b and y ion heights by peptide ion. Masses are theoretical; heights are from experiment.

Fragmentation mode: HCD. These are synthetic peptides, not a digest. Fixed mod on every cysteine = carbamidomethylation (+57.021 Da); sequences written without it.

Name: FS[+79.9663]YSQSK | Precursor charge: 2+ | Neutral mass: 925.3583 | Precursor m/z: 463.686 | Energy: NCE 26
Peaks
147.113/12 [y1]
234.145/28 [y2]
315.074/36 [b2]
362.203/14 [y3]
449.235/70 [y4]
612.299/100 [y5]
779.297/63 [y6]
END

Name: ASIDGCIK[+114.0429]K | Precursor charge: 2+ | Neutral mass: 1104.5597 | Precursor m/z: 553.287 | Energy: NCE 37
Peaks
147.113/10 [y1]
159.076/20 [b2]
331.686/1 [y4^2]
387.187/3 [b4]
389.251/71 [y2]
502.335/20 [y3]
662.365/18 [y4]
719.387/61 [y5]
834.414/100 [y6]
947.498/14 [y7]
1034.530/5 [y8]
END

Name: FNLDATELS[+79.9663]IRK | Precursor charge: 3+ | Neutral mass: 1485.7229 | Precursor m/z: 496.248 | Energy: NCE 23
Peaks
147.113/6 [y1]
208.653/2 [y3^2]
262.119/100 [b2]
303.214/2 [y2]
348.694/2 [y5^2]
375.203/11 [b3]
416.298/2 [y3]
463.739/7 [y7^2]
490.230/12 [b4]
499.258/18 [y8^2]
556.771/32 [y9^2]
583.296/5 [y4]
613.313/97 [y10^2]
662.314/9 [b6]
670.334/42 [y11^2]
926.471/2 [y7]
END

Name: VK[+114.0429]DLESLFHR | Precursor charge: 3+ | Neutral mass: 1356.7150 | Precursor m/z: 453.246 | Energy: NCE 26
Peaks
156.593/3 [y2^2]
175.119/10 [y1]
230.127/17 [y3^2]
286.669/10 [y4^2]
312.178/30 [y2]
330.185/25 [y5^2]
342.214/4 [b2]
350.187/4 [b5^2]
393.703/5 [b6^2]
394.706/4 [y6^2]
451.248/8 [y7^2]
457.241/7 [b3]
459.246/100 [y3]
508.762/27 [y8^2]
570.325/16 [b4]
572.330/20 [y4]
592.309/2 [b9^2]
629.831/23 [y9^2]
659.362/35 [y5]
699.367/15 [b5]
786.399/23 [b6]
788.405/8 [y6]
899.483/6 [b7]
901.489/2 [y7]
1016.516/2 [y8]
1046.552/1 [b8]
END